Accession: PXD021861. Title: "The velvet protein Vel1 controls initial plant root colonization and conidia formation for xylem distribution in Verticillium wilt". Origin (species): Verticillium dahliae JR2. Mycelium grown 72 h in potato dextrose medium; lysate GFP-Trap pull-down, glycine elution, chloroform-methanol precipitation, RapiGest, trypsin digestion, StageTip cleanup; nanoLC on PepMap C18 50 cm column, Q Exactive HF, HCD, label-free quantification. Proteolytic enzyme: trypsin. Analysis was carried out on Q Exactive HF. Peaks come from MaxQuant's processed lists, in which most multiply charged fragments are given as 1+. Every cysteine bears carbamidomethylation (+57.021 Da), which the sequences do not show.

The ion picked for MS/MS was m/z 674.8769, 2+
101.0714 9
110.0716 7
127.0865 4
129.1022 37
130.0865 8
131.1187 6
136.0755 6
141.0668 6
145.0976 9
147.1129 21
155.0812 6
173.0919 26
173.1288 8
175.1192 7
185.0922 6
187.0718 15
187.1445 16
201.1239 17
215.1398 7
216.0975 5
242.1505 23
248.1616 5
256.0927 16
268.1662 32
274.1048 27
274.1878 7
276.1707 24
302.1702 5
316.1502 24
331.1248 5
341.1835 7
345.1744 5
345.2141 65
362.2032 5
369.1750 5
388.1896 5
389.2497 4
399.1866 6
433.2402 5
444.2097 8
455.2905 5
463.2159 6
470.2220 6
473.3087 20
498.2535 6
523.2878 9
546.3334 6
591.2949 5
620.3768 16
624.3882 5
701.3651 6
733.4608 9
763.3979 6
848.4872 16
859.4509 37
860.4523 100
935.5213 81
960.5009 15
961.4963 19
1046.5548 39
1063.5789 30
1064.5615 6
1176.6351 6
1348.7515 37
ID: ATIQSDIFKPTK
Chance of being right: 0.99
PTMs: none; Molecular formula: C61H101N15O19; Monoisotopic mass: 1347.7398 Da; Precursor mass error: -0.4 ppm; Matched intensity: 52%; Protein: Isocitrate dehydrogenase [NAD] subunit 1, mitochondrial (BJF96_g6384, A0A2J8BZZ0); Location: 31-42; Taxon: Verticillium dahliae; Neutral mass: 1347.739 Da; Residues whose order the peaks leave open: A1-T2
Explained peaks: y1+ (147.1129), y2+ (248.1616), y3+ (345.2141), y4+ (473.3087), y5+ (620.3768), y6+ (733.4608), y7+ (848.4872), y8+ (935.5213), y9+ (1063.5789), b2+ (173.0919), y1-H2O+ (129.1022), y1-NH3+ (130.0865), y9-NH3+ (1046.5548), y9-H2O++ (523.2878), b2-H2O+ (155.0812), b3-H2O+ (268.1662), a2+ (145.0976), p+ (1348.7515), internal SDI (316.1502), internal QSD (331.1248), internal IQSD (444.2097), internal SDIF (463.2159), imm Q (101.0714)